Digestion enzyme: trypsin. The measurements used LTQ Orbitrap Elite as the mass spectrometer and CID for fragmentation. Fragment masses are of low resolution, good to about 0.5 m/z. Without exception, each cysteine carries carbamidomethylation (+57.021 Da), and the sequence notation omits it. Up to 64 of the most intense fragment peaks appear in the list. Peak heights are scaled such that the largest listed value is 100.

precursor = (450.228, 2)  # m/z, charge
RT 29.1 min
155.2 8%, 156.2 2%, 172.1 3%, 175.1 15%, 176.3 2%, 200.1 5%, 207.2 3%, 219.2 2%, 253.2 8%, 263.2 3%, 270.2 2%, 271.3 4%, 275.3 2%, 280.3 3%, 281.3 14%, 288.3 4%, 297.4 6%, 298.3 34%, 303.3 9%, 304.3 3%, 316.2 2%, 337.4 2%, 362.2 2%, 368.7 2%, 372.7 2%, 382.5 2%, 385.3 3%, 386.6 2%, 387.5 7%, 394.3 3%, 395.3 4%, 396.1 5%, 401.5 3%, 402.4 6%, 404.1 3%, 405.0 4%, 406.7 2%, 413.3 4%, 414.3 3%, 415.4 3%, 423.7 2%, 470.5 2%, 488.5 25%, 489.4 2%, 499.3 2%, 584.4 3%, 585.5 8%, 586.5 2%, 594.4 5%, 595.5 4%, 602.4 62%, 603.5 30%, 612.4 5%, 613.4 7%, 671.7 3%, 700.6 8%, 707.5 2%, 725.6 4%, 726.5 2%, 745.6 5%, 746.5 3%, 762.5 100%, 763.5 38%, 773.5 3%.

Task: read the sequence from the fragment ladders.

From precursor m/z 450.228 and charge 2+, the neutral mass comes to 898.441 Da.

y ladder from the C-terminus, baseline water + proton = 19.018:
y1 175.1: +156.1 = R
y2 288.3: +113.2 = L/I
y3 401.5: +113.2 = L/I
y4 488.5: +87.0 = S
y5 602.4: +113.9 = N
y6 762.5: +160.1 = C(+57.02)
Remainder from the last y ion to MH+: 136.9 = H

b-ion ladder, read starting at the N-terminus, from a single proton (1.007):
b2 298.3: +297.3 = a gap that fits C(+57.02) + H (order open)
b4 499.3: +201.0 = a gap that fits N + S (order open)
b5 612.4: +113.1 = L/I
b6 725.6: +113.2 = L/I
From the last b ion to the whole peptide (MH+ - H2O): 155.8 = R

The assignment is HCNSIIR, and calculation gives its mass as 898.444 Da. Note that the steps do not separate L from I.

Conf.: 0.99
Marked peaks: y1 at 175.1 | b2-H2O at 280.3 | b2-NH3 at 281.3 | y2 at 288.3 | b2 at 298.3 | b3-H2O at 394.3 | b3-NH3 at 395.3 | y3 at 401.5 | y4-H2O at 470.5 | y4 at 488.5 | y4 isotope at 489.4 | b4 at 499.3 | y5-NH3 at 585.5 | y5-NH3 isotope at 586.5 | b5-H2O at 594.4 | y5 at 602.4 | y5 isotope at 603.5 | b5 at 612.4 | b6-H2O at 707.5 | b6 at 725.6 | b6 isotope at 726.5 | y6 at 762.5 | y6 isotope at 763.5